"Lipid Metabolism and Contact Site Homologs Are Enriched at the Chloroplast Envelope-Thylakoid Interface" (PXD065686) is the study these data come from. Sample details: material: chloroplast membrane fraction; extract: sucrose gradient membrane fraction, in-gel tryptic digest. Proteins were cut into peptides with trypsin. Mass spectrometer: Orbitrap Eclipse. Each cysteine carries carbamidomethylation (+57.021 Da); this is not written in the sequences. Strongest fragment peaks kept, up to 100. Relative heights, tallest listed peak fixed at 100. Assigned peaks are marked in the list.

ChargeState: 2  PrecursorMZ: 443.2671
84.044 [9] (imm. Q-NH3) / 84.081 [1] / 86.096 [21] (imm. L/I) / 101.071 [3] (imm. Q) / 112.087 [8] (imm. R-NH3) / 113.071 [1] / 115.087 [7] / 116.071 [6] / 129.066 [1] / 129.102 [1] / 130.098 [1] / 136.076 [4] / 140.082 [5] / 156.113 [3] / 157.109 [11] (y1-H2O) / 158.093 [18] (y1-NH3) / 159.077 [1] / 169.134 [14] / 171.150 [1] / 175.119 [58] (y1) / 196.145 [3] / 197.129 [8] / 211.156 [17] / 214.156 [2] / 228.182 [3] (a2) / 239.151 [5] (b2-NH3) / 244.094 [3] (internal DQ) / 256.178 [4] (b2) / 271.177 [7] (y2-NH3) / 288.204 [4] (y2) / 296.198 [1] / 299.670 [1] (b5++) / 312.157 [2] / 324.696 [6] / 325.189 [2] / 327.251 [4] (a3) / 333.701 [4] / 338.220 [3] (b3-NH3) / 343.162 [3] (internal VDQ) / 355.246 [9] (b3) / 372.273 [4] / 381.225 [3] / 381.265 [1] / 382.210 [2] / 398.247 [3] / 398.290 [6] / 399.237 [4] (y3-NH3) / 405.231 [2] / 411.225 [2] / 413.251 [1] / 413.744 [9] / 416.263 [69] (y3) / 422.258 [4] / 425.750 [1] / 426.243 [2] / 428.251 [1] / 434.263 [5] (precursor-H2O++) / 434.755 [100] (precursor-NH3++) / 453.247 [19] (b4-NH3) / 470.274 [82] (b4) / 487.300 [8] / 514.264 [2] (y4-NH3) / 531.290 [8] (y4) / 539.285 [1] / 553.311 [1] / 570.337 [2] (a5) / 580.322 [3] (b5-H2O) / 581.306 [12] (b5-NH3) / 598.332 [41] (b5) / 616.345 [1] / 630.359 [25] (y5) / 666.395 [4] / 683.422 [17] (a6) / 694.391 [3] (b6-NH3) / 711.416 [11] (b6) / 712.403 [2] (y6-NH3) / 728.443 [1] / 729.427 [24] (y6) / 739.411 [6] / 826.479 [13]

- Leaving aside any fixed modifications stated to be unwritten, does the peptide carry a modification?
  Nope.

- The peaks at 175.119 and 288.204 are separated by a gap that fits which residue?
  The peaks are 113.085 apart, matching leucine or isoleucine (L/I) with residue mass 113.084.

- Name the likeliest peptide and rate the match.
  RVVDQIR [very strong, 99%]

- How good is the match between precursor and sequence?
  Using the theoretical m/z of 443.2669, one obtains an error of +0.5 ppm.

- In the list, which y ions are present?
  y1, y2, y3, y4, y5 and y6.

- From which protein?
  Large ribosomal subunit protein uL22c (rpl22, P23408, Pisum sativum), residues 102 to 108.